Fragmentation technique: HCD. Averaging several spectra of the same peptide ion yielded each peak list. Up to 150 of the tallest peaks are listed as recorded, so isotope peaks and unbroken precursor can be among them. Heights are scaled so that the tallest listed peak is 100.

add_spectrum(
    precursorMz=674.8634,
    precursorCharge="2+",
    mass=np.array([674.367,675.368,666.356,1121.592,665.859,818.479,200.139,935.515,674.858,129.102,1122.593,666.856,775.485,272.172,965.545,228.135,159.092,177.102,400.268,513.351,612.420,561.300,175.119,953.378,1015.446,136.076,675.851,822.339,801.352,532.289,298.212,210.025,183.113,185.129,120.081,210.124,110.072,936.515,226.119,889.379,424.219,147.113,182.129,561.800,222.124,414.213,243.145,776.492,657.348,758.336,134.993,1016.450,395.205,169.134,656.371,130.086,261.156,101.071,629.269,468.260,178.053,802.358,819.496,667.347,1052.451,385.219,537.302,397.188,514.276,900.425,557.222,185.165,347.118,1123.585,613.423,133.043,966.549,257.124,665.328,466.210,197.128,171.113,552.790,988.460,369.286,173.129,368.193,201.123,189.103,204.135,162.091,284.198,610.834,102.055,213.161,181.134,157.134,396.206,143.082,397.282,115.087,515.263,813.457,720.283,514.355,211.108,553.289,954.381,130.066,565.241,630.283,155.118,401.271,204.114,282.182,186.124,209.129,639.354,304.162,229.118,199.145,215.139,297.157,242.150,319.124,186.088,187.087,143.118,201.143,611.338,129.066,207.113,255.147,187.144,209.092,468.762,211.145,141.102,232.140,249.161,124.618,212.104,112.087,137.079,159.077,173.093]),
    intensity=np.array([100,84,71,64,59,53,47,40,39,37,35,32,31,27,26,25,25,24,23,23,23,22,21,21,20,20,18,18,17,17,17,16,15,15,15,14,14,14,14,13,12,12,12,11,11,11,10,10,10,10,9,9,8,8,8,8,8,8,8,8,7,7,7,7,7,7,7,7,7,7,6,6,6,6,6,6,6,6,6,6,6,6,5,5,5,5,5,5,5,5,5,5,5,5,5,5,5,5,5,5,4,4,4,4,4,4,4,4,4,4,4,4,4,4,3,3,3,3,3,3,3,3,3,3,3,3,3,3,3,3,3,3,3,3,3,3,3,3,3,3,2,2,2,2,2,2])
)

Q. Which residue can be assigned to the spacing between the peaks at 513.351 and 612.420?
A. Taking the difference yields 99.069, in agreement with valine (V), residue mass 99.068.

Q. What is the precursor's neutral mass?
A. In daltons, 1347.712, from (m/z − 1.00728) × 2.

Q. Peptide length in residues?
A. Length: 10 residues.

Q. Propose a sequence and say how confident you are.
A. QVWC[Carbamidomethyl]YVIKPR (firm)

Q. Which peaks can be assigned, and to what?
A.
m/z 101.071: a1+
m/z 112.087: imm. R-NH3
m/z 133.043: imm. C(cam)
m/z 136.076: imm. Y
m/z 137.079: imm. Y 13C
m/z 159.092: imm. W
m/z 175.119: y1+
m/z 185.165: internal-VI-CO
m/z 200.139: a2+
m/z 201.143: a2+ 13C
m/z 210.124: b2-H2O+
m/z 211.108: b2-NH3+
m/z 213.161: internal-VI
m/z 228.135: b2+
m/z 255.147: y2-NH3+
m/z 272.172: y2+
m/z 319.124: internal-WC[Carbamidomethyl]-CO
m/z 347.118: internal-WC[Carbamidomethyl]
m/z 397.188: b3-NH3+
m/z 400.268: y3+
m/z 401.271: y3+ 13C
m/z 414.213: b3+
m/z 468.260: y7++
m/z 468.762: y7++ 13C
m/z 513.351: y4+
m/z 514.355: y4+ 13C
m/z 552.790: y8-NH3++
m/z 553.289: y8-NH3++ 13C
m/z 557.222: b4-NH3+
m/z 561.300: y8++
m/z 561.800: y8++ 13C
m/z 610.834: y9++
m/z 611.338: y9++ 13C
m/z 612.420: y5+
m/z 613.423: y5+ 13C
m/z 665.859: p-H2O++
m/z 666.356: p-NH3++
m/z 666.856: p-NH3++ 13C
m/z 667.347: p-NH3++ 13C2
m/z 674.858: p++
m/z 720.283: b5-NH3+
m/z 775.485: y6+
m/z 776.492: y6+ 13C
m/z 935.515: y7+
m/z 936.515: y7+ 13C
m/z 1121.592: y8+
m/z 1122.593: y8+ 13C
m/z 1123.585: y8+ 13C2